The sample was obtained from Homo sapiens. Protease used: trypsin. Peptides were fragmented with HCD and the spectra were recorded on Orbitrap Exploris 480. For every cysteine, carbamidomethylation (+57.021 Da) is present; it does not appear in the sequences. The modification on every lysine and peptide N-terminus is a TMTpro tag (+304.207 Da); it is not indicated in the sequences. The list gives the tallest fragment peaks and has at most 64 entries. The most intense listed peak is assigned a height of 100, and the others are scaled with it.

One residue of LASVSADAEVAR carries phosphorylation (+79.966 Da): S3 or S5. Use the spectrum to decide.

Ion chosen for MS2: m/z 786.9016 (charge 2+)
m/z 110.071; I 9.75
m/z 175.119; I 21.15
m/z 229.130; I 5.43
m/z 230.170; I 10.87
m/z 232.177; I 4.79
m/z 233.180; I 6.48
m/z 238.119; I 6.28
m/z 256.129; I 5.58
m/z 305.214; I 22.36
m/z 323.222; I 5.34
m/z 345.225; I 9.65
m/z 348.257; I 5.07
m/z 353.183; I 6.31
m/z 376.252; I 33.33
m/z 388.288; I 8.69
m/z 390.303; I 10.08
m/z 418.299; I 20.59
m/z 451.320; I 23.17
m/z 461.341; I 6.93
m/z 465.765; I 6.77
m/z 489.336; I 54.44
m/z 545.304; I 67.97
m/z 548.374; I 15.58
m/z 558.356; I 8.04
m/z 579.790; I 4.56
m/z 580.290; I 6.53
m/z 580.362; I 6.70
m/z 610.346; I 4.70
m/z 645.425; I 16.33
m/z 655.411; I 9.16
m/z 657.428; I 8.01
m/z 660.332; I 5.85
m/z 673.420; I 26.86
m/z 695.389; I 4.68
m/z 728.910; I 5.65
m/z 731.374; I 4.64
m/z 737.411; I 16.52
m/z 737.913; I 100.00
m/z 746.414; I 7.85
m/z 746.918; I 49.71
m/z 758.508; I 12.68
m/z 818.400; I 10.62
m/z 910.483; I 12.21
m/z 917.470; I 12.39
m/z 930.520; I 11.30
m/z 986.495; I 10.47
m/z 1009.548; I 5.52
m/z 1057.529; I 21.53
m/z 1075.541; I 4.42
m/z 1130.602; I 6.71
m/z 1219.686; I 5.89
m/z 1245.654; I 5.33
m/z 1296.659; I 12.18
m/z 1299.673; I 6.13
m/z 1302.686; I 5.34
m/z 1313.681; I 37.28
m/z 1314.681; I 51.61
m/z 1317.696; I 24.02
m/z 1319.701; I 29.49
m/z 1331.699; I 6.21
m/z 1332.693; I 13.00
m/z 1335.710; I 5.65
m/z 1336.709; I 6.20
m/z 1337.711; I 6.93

The signal assigned to y8 at 818.400 and y9 at 917.470 is compatible with S3 and not with S5. The modification is on S3: LAS(ph)VSADAEVAR.

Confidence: 99%
Fragment matches: [(737.913, "precursor-H3PO4²⁺"), (545.304, "y5"), (489.336, "b2"), (305.214, "tag ion"), (1057.529, "y11-H3PO4"), (175.119, "y1"), (418.299, "b1"), (917.470, "y9"), (930.520, "b7-H3PO4"), (818.400, "y8"), (986.495, "y10-H3PO4"), (390.303, "a1"), (345.225, "y3"), (558.356, "b3-H3PO4"), (657.428, "b4-H3PO4"), (461.341, "a2"), (1130.602, "b9-H3PO4"), (660.332, "y6"), (229.130, "y2-NH3"), (731.374, "y7")]